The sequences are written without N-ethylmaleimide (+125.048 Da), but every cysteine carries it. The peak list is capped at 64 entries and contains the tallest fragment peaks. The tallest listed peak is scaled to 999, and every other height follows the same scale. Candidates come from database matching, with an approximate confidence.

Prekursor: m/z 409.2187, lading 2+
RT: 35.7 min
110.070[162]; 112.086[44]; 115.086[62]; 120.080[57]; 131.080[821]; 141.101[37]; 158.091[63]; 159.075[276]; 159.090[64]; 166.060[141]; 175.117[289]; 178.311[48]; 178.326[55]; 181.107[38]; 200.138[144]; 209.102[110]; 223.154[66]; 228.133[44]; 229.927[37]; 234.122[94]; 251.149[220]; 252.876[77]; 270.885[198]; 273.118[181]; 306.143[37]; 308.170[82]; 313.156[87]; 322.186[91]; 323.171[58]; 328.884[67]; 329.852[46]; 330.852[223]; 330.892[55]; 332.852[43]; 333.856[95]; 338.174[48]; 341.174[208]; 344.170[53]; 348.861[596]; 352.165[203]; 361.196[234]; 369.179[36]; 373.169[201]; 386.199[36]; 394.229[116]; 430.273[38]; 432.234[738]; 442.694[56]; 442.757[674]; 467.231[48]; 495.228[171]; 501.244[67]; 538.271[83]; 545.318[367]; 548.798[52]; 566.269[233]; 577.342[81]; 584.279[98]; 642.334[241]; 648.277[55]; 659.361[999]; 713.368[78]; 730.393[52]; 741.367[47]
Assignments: 175.12 y1 +R; 361.20 y2 +W; 432.23 y3 +A; 545.32 y4 +L; 659.36 y5 +N; 730.39 y6 +A; 159.08 b2 +SA; 273.12 b3 +N; 386.20 b4 +L; 158.09 y1-NH3; 344.17 y2-NH3; 642.33 y5-NH3; 713.37 y6-NH3; 369.18 b4-NH3; 131.08 a2; 200.14 int. NL-CO; 228.13 int. NL; 112.09 immonium R-NH3; 159.09 immonium W
Putative peptide: SANLAWR [99%]
Mods: none; Precursor error: -1.7 ppm; Explained intensity: 47%; Bonds covered: 6 of 6; Precursor neutral mass: 816.423 Da; Residues the ladder does not order: none

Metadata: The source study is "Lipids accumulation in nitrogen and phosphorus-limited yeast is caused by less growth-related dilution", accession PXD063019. The study's record names Yarrowia lipolytica and Rhodotorula toruloides. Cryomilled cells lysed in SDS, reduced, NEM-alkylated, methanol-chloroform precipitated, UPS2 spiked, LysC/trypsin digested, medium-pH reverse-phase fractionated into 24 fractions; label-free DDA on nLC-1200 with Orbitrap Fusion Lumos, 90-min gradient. Digestion: trypsin. Note that fragmentation was by HCD.